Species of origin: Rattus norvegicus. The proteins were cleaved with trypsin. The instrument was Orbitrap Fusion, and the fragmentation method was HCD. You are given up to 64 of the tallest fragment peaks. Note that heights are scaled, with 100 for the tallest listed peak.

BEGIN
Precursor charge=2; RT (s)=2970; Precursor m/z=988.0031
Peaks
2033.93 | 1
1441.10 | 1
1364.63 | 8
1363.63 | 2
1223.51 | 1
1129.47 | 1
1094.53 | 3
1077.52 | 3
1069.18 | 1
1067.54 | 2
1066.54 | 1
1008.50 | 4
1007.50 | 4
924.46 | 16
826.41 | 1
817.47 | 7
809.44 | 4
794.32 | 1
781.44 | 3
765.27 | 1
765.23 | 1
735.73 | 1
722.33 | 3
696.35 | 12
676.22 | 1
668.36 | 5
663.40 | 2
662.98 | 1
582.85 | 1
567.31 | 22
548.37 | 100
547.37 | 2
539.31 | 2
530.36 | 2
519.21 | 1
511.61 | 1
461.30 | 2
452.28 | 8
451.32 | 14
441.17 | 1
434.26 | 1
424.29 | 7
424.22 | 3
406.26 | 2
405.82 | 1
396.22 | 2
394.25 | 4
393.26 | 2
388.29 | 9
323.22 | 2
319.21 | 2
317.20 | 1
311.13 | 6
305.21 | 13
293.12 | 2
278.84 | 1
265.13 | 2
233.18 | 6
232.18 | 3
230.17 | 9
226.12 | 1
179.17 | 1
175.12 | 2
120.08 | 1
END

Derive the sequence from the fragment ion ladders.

In neutral form, the 2+ precursor at m/z 988.0031 has a mass of 1973.992 Da.

Series: y; read from: C-terminus; start: water plus a proton (19.018):
y1 451.32: +432.30 = K(+304.21)
y2 548.37: +97.05 = P
y3 663.40: +115.03 = D
y5 817.47: +154.07 = a mass that would fit G + P
Whole peptide (MH+) minus the last y ion: 1157.53 = a gap (residues unknown)

The b ions, taken from the N-terminus, build up from a proton (1.007):
b1 452.28: +451.27 = F with the terminal +304.21
b2 567.31: +115.03 = D
b3 696.35: +129.04 = E
b4 809.44: +113.09 = L/I
b5 924.46: +115.02 = D

Joining the ladders at b 924.46 and y 817.47: 234.08 = a mass that would fit M(+15.99) + S

From these steps alone: (+304.21)-FDELD<234.08><154.07>DPK(+304.21). Any L could be I.

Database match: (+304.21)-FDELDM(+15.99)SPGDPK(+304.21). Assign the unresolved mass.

234.08: M(+15.99)S, 234.067 by calculation
154.07: PG, 154.074 by calculation
Peptide mass: 1973.990 Da (calculated).

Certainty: 0.99
Ion assignments: 120.08 (immonium F); 305.21 (tag ion); 424.29 (a1); 451.32 (y1); 452.28 (b1); 530.36 (y2-H2O); 539.31 (a2); 548.37 (y2); 567.31 (b2); 663.40 (y3); 668.36 (a3); 696.35 (b3); 781.44 (a4); 809.44 (b4); 817.47 (y5); 924.46 (b5); 1007.50 (b6-CH4SO); 1008.50 (b6-CH4SO isotope); 1094.53 (b7-CH4SO); 1363.63 (b10-CH4SO)